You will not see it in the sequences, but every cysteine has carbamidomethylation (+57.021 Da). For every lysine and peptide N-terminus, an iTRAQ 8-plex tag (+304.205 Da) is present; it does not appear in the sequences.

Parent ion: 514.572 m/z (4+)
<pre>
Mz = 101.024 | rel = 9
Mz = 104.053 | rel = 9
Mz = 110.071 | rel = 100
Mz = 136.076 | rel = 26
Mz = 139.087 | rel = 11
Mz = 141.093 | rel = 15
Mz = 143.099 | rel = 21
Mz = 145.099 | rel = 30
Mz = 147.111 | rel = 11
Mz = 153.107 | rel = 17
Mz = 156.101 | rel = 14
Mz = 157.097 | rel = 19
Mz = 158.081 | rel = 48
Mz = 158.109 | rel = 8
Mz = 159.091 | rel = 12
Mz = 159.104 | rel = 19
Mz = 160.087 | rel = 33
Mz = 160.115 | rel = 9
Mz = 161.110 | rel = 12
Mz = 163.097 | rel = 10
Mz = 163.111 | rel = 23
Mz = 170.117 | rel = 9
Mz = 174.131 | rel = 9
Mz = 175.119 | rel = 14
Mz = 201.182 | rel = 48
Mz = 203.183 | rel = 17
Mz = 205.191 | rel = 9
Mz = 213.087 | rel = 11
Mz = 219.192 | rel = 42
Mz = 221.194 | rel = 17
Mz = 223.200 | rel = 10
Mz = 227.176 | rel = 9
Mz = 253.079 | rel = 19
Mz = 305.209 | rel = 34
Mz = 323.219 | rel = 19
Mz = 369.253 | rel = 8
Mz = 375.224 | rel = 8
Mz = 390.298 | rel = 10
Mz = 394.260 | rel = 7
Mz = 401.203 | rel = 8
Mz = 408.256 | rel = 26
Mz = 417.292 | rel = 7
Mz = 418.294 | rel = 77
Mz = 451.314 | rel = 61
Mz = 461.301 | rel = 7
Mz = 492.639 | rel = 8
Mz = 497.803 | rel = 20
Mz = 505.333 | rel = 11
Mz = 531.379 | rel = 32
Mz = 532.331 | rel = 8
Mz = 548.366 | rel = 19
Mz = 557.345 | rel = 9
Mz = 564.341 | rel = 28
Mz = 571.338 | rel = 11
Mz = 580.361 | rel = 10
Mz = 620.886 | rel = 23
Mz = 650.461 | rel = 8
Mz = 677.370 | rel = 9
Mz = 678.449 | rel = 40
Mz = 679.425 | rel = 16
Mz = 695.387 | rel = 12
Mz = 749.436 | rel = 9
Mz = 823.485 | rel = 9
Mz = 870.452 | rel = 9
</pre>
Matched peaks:
- 451.314: y1
- 580.361: y2
- 695.387: y3
- 564.341: y4^2+
- 620.886: y5^2+
- 418.294: b1
- 531.379: b2
- 678.449: b3
- 408.256: b4^2+
- 492.639: b7^3+
- 677.370: y3-H2O
- 390.298: a1
- 650.461: a3
- 110.071: imm(H)
- 305.209: whole tag
Suggested sequence: IIFHIKDEK - 0.99
Modifications: only the fixed ones; Molecular formula: C75[13C]21H159N22[15N]3O23; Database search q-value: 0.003; Termini: one end was not made by the enzyme; Residues whose order the peaks leave open: none

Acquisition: The sample analysed here came from Penaeus vannamei. The digesting enzyme was trypsin. Analysis was carried out on Q Exactive HF.